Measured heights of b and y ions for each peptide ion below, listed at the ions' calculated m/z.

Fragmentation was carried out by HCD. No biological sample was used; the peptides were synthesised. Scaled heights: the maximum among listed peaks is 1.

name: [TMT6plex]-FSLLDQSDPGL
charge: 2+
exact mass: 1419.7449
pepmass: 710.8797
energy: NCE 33
#m/z;rel_int;Ion
132.1019;0.01;y1+
189.1234;0.04;y2+
286.1761;1.00;y3+
377.2386;0.05;b1+
401.2031;0.06;y4+
464.2707;0.06;b2+
577.3547;0.16;b3+
690.4388;0.21;b4+
805.4657;0.25;b5+
933.5243;0.08;b6+
1020.5563;0.05;b7+
1135.5833;0.58;b8+

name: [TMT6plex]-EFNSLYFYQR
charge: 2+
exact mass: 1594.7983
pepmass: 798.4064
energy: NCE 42
#m/z;rel_int;Ion
175.1190;1.00;y1+
303.1775;0.19;y2+
359.2128;0.84;b1+
466.2408;0.14;y3+
506.2812;0.28;b2+
613.3093;0.13;y4+
620.3242;0.49;b3+
707.3562;0.94;b4+
776.3726;0.10;y5+
820.4402;0.59;b5+
889.4567;0.06;y6+
976.4887;0.07;y7+
983.5035;0.27;b6+
1090.5316;0.04;y8+
1130.5720;0.04;b7+
1237.6000;0.08;y9+
1421.6938;0.02;b9+

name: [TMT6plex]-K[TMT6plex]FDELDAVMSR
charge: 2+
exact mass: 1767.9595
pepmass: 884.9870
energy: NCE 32
#m/z;rel_int;Ion
175.1190;0.11;y1+
393.1915;0.06;y3+
563.2970;1.00;y5+
587.4281;0.15;b1+
603.8422;0.21;b6++
639.3607;0.23;b7++
688.8950;0.25;b8++
734.4965;0.05;b2+
754.4152;0.13;b9++
791.4080;0.13;y7+
797.9312;0.14;b10++
849.5234;0.43;b3+
920.4506;0.59;y8+
978.5660;0.12;b4+
1091.6501;0.06;b5+
1182.5459;0.23;y10+
1206.6770;0.94;b6+
1277.7142;0.09;b7+
1376.7826;0.12;b8+
1507.8231;0.06;b9+
1594.8551;0.19;b10+

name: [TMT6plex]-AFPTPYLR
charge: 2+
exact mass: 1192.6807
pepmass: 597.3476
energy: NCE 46
#m/z;rel_int;Ion
175.1190;0.88;y1+
288.2030;0.10;y2+
301.2073;0.80;b1+
448.2757;1.00;b2+
451.2664;0.02;y3+
545.3285;0.09;b3+
548.3191;0.21;y4+
646.3762;0.41;b4+
649.3668;0.03;y5+
746.4196;0.11;y6+
893.4880;0.05;y7+
906.4922;0.02;b6+

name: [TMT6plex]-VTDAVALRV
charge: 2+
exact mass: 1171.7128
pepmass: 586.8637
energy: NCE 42
#m/z;rel_int;Ion
118.0863;0.02;y1+
274.1874;0.10;y2+
329.2386;0.39;b1+
387.2714;0.06;y3+
430.2863;0.10;b2+
458.3085;0.09;y4+
528.3242;0.15;b8++
545.3132;1.00;b3+
557.3770;0.04;y5+
616.3503;1.00;b4+
628.4141;0.78;y6+
715.4188;0.70;b5+
743.4410;0.08;y7+
786.4559;0.60;b6+
844.4887;0.33;y8+
899.5400;0.13;b7+

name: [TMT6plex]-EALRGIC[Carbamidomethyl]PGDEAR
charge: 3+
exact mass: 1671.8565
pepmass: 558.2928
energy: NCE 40
#m/z;rel_int;Ion
175.1190;0.55;y1+
246.1561;0.69;y2+
274.1272;0.01;y5++
322.6536;0.08;y6++
350.2212;0.10;b4++
359.2128;0.13;b1+
375.1987;0.43;y3+
378.7319;0.05;b5++
402.6689;0.02;y7++
430.2499;0.20;b2+
435.2740;0.06;b6++
490.2256;0.04;y4+
515.2892;0.21;b7++
543.3340;0.16;b3+
547.2471;0.14;y5+
563.8157;0.01;b8++
565.7722;0.01;y10++
592.3264;0.06;b9++
622.3142;0.02;y11++
644.2998;0.49;y6+
649.8398;1.00;b10++
657.8328;0.12;y12++
714.3611;0.25;b11++
749.8797;0.09;b12++
756.4565;0.02;b5+
804.3305;0.19;y7+
869.5406;0.02;b6+
917.4146;0.04;y8+
974.4360;0.20;y9+
1029.5713;0.02;b7+
1243.6212;0.01;y11+
1298.6725;0.03;b10+
1314.6583;0.01;y12+

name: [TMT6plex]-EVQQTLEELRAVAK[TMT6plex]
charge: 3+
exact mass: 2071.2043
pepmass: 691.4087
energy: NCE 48
#m/z;rel_int;Ion
359.2128;1.00;b1+
376.2757;0.36;y1+
387.2634;0.03;y5++
443.8054;0.14;y6++
447.3128;0.41;y2+
458.2812;0.46;b2+
508.3267;0.03;y7++
546.3813;0.15;y3+
586.3398;0.37;b3+
617.4184;0.19;y4+
714.3984;0.21;b4+
807.9725;0.01;y12++
815.4460;0.14;b5+
857.5067;0.02;y13++
886.6036;0.02;y6+
928.5301;0.03;b6+
1057.5728;0.04;b7+
1186.6154;0.03;b8+
1358.8204;0.01;y10+

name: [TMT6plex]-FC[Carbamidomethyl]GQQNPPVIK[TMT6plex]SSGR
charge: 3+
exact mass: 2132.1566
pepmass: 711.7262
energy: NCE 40
#m/z;rel_int;Ion
175.1190;0.66;y1+
232.1404;0.07;y2+
377.2386;0.32;b1+
382.2348;0.04;y5++
406.2045;0.15;y4+
438.7769;0.04;y6++
488.3111;0.05;y7++
536.8375;0.30;y8++
537.2693;0.54;b2+
585.3638;1.00;y9++
594.2907;0.49;b3+
642.3853;0.06;y10++
722.3493;0.82;b4+
763.4623;0.17;y5+
798.9546;0.05;y13++
850.4079;0.53;b5+
876.5464;0.18;y6+
878.9699;0.07;y14++
964.4508;0.94;b6+
975.6149;0.13;y7+
980.0298;0.17;b14++
1072.6676;0.79;y8+
1169.7203;0.88;y9+
1283.7633;0.22;y10+
1411.8219;0.07;y11+